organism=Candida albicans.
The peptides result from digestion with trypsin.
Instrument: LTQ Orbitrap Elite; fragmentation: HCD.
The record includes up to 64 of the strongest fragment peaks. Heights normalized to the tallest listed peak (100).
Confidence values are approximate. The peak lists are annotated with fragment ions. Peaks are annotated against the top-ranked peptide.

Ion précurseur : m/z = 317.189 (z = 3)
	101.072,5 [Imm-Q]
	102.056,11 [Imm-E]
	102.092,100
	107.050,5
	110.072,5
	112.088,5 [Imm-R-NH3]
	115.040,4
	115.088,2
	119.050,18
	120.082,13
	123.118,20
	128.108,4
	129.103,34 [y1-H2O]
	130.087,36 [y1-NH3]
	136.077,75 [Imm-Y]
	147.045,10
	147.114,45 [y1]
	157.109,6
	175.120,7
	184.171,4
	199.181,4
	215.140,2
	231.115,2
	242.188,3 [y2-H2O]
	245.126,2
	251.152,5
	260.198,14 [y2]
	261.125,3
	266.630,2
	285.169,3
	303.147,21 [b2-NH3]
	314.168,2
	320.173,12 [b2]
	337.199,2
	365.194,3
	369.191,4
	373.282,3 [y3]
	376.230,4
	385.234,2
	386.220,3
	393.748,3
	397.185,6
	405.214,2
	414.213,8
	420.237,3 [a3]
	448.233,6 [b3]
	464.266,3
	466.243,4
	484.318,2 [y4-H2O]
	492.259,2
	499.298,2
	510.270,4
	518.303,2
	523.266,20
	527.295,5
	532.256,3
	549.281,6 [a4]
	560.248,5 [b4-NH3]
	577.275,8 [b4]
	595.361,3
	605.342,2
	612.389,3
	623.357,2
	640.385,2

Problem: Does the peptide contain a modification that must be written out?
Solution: Negative.

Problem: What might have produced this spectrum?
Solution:
#1 RYQELLK	high